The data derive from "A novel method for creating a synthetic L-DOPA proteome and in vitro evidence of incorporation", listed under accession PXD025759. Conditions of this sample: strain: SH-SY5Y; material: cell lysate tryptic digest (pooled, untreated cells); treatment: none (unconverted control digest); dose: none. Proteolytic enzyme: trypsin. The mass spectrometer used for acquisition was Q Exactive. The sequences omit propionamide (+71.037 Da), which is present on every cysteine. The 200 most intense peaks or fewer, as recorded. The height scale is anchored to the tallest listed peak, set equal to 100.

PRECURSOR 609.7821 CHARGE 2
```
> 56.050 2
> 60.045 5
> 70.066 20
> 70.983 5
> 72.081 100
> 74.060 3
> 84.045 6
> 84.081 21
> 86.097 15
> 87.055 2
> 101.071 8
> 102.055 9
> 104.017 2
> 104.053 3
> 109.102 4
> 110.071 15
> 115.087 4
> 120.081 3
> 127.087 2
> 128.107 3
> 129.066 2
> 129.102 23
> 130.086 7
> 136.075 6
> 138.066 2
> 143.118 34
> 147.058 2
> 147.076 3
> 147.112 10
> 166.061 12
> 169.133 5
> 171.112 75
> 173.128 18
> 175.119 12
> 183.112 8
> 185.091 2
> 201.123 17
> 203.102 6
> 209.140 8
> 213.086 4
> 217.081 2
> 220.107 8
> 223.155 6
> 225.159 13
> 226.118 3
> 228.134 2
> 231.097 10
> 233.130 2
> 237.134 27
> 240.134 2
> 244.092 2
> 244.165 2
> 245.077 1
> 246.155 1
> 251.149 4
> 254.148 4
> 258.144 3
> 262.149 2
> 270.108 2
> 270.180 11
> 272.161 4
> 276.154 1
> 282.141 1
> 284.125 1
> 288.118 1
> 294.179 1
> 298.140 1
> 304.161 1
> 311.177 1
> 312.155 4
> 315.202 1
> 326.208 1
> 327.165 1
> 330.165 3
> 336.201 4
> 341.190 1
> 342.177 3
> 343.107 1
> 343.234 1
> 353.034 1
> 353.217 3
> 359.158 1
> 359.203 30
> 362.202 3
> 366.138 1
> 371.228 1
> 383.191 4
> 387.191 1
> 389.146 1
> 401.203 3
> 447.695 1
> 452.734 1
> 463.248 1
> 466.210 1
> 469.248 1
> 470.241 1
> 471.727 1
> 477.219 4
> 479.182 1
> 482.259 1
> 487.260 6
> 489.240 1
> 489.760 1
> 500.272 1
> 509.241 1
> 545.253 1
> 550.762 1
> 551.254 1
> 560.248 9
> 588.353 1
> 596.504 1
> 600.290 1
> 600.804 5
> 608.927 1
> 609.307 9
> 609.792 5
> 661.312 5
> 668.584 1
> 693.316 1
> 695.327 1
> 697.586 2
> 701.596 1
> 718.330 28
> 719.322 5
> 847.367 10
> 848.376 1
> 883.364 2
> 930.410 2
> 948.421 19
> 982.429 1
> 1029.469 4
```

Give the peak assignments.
{"147.112": "y1 +K", "362.202": "y3 +SQ", "463.248": "y4 +T", "883.364": "y7 +DCM", "982.429": "y8 +V", "560.248": "y9²⁺ +H", "237.134": "b2 +VH", "336.201": "b3 +V", "129.102": "y1-H2O", "130.086": "y1-NH3", "258.144": "y2-NH3", "209.140": "a2", "389.146": "int(VDC)", "60.045": "immonium S", "72.081": "immonium V", "74.060": "immonium T", "84.045": "immonium Q-NH3", "84.081": "immonium K-NH3", "101.071": "immonium Q", "104.053": "immonium M", "110.071": "immonium H"}

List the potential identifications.
VHVDCMTSQK
ID confidence: 99%
Lower-ranked matches: none close
Apparently also in the isolation window: VAVTEGCQPSR, 2+, precursor 609.30. Ions: b2 171.112, y1 175.119, y2 262.149, b3 270.180, y3 359.203, b4 371.228, y4 487.260, b5 500.272, y6 718.330, y7 847.367, y8 948.421